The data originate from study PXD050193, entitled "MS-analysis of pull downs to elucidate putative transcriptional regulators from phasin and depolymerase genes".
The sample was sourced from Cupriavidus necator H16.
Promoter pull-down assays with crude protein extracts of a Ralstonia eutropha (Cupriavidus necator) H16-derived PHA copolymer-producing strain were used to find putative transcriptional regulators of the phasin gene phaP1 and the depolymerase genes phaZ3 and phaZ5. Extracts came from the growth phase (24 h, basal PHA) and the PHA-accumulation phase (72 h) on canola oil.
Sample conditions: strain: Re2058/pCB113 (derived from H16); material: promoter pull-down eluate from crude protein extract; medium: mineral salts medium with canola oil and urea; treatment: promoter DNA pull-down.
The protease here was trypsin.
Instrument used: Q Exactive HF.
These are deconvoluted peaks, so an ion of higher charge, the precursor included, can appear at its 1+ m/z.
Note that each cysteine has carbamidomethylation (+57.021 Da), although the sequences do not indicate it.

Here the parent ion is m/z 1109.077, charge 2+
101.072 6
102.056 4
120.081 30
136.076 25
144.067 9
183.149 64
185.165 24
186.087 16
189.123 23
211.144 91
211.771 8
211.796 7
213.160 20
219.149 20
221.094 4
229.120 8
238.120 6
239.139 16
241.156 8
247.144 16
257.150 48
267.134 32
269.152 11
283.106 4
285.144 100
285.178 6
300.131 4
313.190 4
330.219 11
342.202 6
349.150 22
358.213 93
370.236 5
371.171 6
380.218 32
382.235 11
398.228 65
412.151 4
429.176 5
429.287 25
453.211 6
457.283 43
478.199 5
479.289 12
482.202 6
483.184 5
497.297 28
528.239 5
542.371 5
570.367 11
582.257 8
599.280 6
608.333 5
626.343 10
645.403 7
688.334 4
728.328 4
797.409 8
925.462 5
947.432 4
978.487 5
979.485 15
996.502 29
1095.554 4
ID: [Acetyl]-EILVENGQAVEYGQPLFVIG (prob. 90%)
Monoisotopic mass: 2216.1365 Da
Bonds covered: 9 of 19
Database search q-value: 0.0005
Source protein: Biotin carboxyl carrier protein of acetyl-CoA carboxylase (accB, Q0K6X5)
Residues: 136-155
Protein's organism: Cupriavidus necator
Peak annotations: 285.144 = b2 | 358.213 = int(PLF) | 211.144 = int(PL) | 398.228 = b3 | 183.149 = int(PL-28) | 257.150 = a2 | 457.283 = int(PLFV) | 380.218 = b3-18 | 267.134 = b2-18 | 120.081 = immonium F | 996.502 = b9 | 497.297 = b4 | 136.076 = immonium Y | 185.165 = int(LV-28) | 189.123 = y2 | 349.150 = int(YGQ) | 213.160 = int(LV) | 219.149 = int(FV-28) | 186.087 = int(GQ) | 247.144 = int(FV) | 479.289 = b4-18 | 570.367 = int(PLFVI) | 626.343 = b5 | 144.067 = a1 | 229.120 = int(VE) | 797.409 = b7 | 645.403 = y6 | 101.072 = immonium Q | 342.202 = int(LVE) | 925.462 = b8 | 370.236 = a3 | 608.333 = b5-18 | 978.487 = b9-18 | 102.056 = immonium E | 221.094 = int(YG) | 300.131 = int(NGQ)